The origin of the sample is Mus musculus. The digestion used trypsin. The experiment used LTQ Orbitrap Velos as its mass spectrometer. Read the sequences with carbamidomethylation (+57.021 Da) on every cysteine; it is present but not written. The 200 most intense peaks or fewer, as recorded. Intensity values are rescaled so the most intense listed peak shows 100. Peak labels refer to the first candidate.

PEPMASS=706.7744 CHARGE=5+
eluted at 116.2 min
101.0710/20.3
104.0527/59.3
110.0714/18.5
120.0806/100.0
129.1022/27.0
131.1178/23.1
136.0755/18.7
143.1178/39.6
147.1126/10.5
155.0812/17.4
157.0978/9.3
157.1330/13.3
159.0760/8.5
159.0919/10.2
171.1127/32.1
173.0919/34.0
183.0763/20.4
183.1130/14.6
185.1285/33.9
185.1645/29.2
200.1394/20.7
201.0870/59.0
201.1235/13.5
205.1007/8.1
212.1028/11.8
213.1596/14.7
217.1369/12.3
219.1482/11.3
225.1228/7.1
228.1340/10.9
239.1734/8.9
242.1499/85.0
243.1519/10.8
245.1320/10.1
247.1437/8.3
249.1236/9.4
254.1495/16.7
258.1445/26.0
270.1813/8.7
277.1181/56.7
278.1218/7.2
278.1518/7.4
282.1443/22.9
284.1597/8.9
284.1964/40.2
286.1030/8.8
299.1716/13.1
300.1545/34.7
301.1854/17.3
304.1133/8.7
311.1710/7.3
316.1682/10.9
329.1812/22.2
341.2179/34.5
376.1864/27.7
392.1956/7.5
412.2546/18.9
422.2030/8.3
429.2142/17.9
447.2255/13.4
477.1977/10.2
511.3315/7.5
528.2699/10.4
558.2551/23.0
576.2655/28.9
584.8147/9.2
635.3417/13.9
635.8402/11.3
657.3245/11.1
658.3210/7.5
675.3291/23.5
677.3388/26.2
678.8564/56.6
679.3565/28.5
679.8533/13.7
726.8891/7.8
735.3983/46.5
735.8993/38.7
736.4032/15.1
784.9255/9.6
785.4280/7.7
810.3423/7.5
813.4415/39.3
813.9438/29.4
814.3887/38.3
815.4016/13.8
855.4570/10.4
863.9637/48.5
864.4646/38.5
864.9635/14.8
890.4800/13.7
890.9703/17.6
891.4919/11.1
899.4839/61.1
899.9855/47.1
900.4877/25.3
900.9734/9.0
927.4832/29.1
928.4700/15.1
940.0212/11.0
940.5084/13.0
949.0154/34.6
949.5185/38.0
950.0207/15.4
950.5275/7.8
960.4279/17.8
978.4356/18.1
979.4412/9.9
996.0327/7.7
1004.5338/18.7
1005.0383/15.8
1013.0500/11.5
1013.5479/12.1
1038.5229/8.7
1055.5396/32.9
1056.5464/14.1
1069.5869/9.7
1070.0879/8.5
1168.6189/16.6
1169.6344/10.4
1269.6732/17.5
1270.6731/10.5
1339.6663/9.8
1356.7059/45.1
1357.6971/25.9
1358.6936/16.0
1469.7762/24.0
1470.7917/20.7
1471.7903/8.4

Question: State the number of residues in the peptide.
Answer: 32 residues.

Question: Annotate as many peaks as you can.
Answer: 147.11 is y1+ +K | 278.15 is y2+ +M | 392.20 is y3+ +N | 677.34 is y5+ +RE | 814.39 is y6+ +H | 927.48 is y7+ +I | 1055.54 is y8+ +Q | 528.27 is y8++ | 1168.62 is y9+ +L | 584.81 is y9++ | 1269.67 is y10+ +T | 635.34 is y10++ | 1356.71 is y11+ +S | 678.86 is y11++ | 1469.78 is y12+ +I | 735.40 is y12++ | 784.93 is y13++ +V | 813.44 is y14++ +G | 863.96 is y15++ +T | 899.48 is y16++ +A | 949.02 is y17++ +V | 1013.05 is y18++ +Q | 1069.59 is y19++ +L | 201.09 is b2+ +EA | 300.15 is b3+ +V | 447.23 is b4+ +F | 576.27 is b5+ +E | 675.33 is b6+ +V | 978.44 is b9+ +SDT | 129.10 is y1-H2O+ | 1038.52 is y8-NH3+ | 1339.67 is y11-NH3+ | 726.89 is y12-NH3++ | 855.46 is y15-NH3++ | 890.48 is y16-H2O++ | 890.97 is y16-NH3++ | 940.02 is y17-H2O++ | 940.51 is y17-NH3++ | 1004.53 is y18-NH3++ | 183.08 is b2-H2O+ | 282.14 is b3-H2O+ | 429.21 is b4-H2O+ | 558.26 is b5-H2O+ | 657.32 is b6-H2O+ | 960.43 is b9-H2O+ | 173.09 is a2+ | 143.12 is internal-AV-CO | 157.10 is internal-GV | 157.13 is internal-IA-CO | 159.08 is internal-TG | 171.11 is internal-AV | 183.11 is internal-IS-H2O | 185.13 is internal-IA | 185.16 is internal-VL-CO | 200.14 is internal-QV-CO | 201.12 is internal-IS | 213.16 is internal-VL | 217.14 is internal-MI-CO | 219.15 is internal-VF-CO | 228.13 is internal-QV | 242.15 is internal-LQ | 245.13 is internal-MI | 247.14 is internal-VF | 249.12 is internal-FE-CO | 258.14 is internal-TGV | 270.18 is internal-GVI | 277.12 is internal-FE | 284.20 is internal-IAV | 286.10 is internal-SDT-H2O | 299.17 is internal-QVA | 304.11 is internal-SDT | 316.17 is internal-MIA | 329.18 is internal-VATG | 341.22 is internal-VLQ | 376.19 is internal-VFE | 412.25 is internal-AVLQ | 101.07 is immonium Q | 104.05 is immonium M | 110.07 is immonium H | 120.08 is immonium F | 243.15 is internal-LQ isotope | 278.12 is internal-FE isotope | 635.84 is y10++ isotope | 679.36 is y11++ isotope | 679.85 is y11++ 2nd isotope | 735.90 is y12++ isotope | 736.40 is y12++ 2nd isotope | 785.43 is y13++ isotope | 813.94 is y14++ isotope | 864.46 is y15++ isotope | 864.96 is y15++ 2nd isotope | 899.99 is y16++ isotope | 900.49 is y16++ 2nd isotope | 949.52 is y17++ isotope | 950.02 is y17++ 2nd isotope | 950.53 is y17++ 3rd isotope | 979.44 is b9+ isotope | 1005.04 is y18-NH3++ isotope | 1013.55 is y18++ isotope | 1056.55 is y8+ isotope | 1070.09 is y19++ isotope | 1270.67 is y10+ isotope | 1470.79 is y12+ isotope | 1471.79 is y12+ 2nd isotope

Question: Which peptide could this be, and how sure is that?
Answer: EAVFEVSDTMIAVLQVATGVISTLQIHRENMK
Conf.: 99%

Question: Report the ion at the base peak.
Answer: The peak at m/z 120.0806 is the ion immonium F, which here means the immonium ion of phenylalanine.

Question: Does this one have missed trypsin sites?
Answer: Yes, 1: after R28.

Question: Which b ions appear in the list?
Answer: b2, b3, b4, b5, b6 and b9.